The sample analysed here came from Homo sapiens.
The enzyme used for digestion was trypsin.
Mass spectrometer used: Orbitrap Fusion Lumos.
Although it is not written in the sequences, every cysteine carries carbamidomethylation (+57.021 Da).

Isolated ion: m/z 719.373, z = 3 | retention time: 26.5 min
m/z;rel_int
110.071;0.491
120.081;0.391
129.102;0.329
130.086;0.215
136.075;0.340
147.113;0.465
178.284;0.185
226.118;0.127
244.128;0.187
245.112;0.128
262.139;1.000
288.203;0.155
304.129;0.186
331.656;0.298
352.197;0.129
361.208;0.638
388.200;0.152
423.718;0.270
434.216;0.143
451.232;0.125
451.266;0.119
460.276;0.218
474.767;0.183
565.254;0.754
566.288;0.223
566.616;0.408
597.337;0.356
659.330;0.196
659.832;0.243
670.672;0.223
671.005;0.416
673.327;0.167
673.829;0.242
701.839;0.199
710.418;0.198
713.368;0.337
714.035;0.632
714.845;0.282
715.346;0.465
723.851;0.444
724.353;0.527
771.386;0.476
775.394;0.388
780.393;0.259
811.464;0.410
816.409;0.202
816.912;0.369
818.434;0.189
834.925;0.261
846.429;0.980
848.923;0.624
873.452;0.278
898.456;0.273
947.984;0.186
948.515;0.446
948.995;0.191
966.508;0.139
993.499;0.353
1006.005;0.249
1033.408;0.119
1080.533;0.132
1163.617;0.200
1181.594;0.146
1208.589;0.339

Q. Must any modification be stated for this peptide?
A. None.

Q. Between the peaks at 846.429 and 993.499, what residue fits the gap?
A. The spacing comes out at 147.070. That corresponds to phenylalanine (F), residue mass 147.068.

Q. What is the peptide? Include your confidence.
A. RNYMPLAFSQHTIHVVDK - 99%

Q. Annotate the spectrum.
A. {"Imm-H": 110.071, "Imm-F": 120.081, "y1-H2O": 129.102, "y1-NH3": 130.086, "Imm-Y": 136.075, "y1": 147.113, "y2-H2O": 244.128, "y2-NH3": 245.112, "y2": 262.139, "b5 2+": 331.656, "int HTI": 352.197, "y3": 361.208, "b6 2+": 388.200, "b7 2+": 423.718, "b3": 434.216, "int HVVD": 451.232, "int TIHV": 451.266, "y4": 460.276, "y8 2+": 474.767, "b4": 565.254, "y5": 597.337, "b11 2+": 673.327, "b11 2+ M+1": 673.829, "y6": 710.418, "parent-H2O 3+": 713.368, "b12-H2O 2+": 714.845, "b12-H2O 2+ M+1": 715.346, "b12 2+": 723.851, "b12 2+ M+1": 724.353, "b13-H2O 2+": 771.386, "b6": 775.394, "b13 2+": 780.393, "y7": 811.464, "a7": 818.434, "b7": 846.429, "b14 2+": 848.923, "b15 2+": 898.456, "b16 2+": 947.984, "b8": 993.499, "b9": 1080.533, "y10": 1163.617, "b10": 1208.589}

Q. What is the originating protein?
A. Isoform 3 of Dynactin subunit 4 (DCTN4, Q9UJW0-3), residues 171 to 188.

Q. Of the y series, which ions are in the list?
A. y1, y2, y3, y4, y5, y6, y7, y8 and y10.

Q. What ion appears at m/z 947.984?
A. At m/z 947.984: b16 2+, corresponding to the first 16 residues (RNYMPLAFSQHTIHVV), charge 2+.

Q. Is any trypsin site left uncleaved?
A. Uncut after R1; total 1.